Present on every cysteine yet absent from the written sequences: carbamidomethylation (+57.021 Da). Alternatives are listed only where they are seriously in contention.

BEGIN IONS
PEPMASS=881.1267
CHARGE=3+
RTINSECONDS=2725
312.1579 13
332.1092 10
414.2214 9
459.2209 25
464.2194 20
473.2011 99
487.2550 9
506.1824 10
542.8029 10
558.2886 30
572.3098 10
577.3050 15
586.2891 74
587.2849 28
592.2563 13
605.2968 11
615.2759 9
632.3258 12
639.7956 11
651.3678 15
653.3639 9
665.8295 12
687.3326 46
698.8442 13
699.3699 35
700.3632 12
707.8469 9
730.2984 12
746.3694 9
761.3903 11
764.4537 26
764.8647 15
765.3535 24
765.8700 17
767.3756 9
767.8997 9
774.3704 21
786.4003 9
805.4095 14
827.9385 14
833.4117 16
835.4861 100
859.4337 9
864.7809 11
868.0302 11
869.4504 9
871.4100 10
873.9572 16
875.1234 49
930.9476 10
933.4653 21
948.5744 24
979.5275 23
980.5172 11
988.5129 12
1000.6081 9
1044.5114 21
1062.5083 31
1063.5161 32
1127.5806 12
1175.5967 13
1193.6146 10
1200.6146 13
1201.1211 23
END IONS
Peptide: QLFNEDKILNDTDFLAIDYLLK
Reliability: 0.90
Next best: -
Elemental formula: C122H189N27O38
Error: -3.9 ppm
Backbone bonds with an ion: 7 of 21
Observed mass: 2640.358 Da
Order not fixed by the main ion series: Q1-L2, F3-I8, L9-D11, T12-F14, D18-K22
Ions assigned: y7 (835.4861) | parent-H2O³⁺ (875.1234) | y6 (764.4537) | b13-NH3²⁺ (765.3535) | y8 (948.5744) | y20²⁺+i (1201.1211) | b18-H2O²⁺ (1044.5114) | y5 (651.3678) | b13-H2O²⁺ (764.8647) | y20²⁺ (1200.6146) | b6-NH3 (730.2984) | b8 (988.5129) | b11²⁺ (665.8295) | int(FNED) (506.1824) | int(DTD) (332.1092) | b16-NH3²⁺ (930.9476) | b5-NH3 (615.2759) | b12-NH3²⁺ (707.8469)

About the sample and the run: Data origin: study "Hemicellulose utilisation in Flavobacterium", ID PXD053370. Organism: Flavobacterium sp. F52. Sample conditions: strain: DSM2064 (UW101); material: whole cells; medium: minimal A medium with glucose. The digest was prepared with trypsin. What were the spectra measured on? Orbitrap Fusion.